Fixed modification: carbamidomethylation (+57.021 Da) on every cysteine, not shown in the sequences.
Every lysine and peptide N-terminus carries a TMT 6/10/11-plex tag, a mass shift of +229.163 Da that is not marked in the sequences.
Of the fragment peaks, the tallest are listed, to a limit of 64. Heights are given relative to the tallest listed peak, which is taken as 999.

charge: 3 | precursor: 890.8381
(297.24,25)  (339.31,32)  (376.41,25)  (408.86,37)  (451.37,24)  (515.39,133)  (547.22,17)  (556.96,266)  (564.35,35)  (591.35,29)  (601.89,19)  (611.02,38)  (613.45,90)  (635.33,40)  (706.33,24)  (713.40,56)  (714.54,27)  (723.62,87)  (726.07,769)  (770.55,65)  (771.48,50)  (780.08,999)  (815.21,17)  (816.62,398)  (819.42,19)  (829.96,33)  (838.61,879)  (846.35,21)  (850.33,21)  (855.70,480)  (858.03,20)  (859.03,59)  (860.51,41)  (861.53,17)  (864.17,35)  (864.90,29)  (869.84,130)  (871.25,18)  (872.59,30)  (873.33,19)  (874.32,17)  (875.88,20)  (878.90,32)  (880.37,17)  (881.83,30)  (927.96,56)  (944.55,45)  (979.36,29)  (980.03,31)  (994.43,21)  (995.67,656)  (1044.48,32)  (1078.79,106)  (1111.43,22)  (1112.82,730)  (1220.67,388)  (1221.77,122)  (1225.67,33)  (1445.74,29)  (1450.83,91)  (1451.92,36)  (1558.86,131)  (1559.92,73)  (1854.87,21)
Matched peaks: y1 at 376.41 | y3 at 591.35 | y5 at 816.62 | y5 2+ at 408.86 | y6 at 944.55 | y8 at 1112.82 | y8 2+ at 556.96 | y9 at 1225.67 | y9 2+ at 613.45 | y11 at 1450.83 | y11 2+ at 726.07 | y13 2+ at 838.61 | y18 2+ at 1078.79 | b3 at 515.39 | b5 at 713.40 | b6 at 770.55 | b8 at 995.67 | b10 at 1220.67 | b10 2+ at 611.02 | b12 at 1445.74 | b12 2+ at 723.62 | b13 at 1558.86 | b13 2+ at 780.08 | b15 2+ at 864.17 | b16 at 1854.87 | b16 2+ at 927.96 | b10 iso1 at 1221.77 | y11 iso1 at 1451.92 | b13 iso1 at 1559.92
ID: TALPTGPQPQPQLPAQPQSQK (confidence 0.99)
Modified residues: only the fixed ones; Molecular formula: C113[13C]8H198N30[15N]2O35; Monoisotopic mass: 2669.4906 Da; Matched intensity: 81%; Backbone bonds with an ion: 11 of 20; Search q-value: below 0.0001; Protein match: KH homology domain-containing protein 4 (Khdc4, Q3TCX3); Protein positions: 439-459; Species: Mus musculus; Measured neutral mass: 2669.492 Da; Residues whose order the peaks leave open: T1-L3, P4-T5, P7-Q8, P9-Q10, P11-Q12, P14-A15, P17-Q18, S19-Q20

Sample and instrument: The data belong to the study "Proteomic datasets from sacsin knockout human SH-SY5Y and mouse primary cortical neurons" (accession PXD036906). In terms of species, the sample is from Mus musculus. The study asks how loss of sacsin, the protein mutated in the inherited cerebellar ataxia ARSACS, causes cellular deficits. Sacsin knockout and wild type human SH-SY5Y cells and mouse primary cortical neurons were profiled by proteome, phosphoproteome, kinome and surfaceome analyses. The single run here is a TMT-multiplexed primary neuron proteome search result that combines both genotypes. Protease: trypsin. The technique used to fragment the peptides was CID. Fragments were measured at unit resolution, so match them within 0.5 m/z.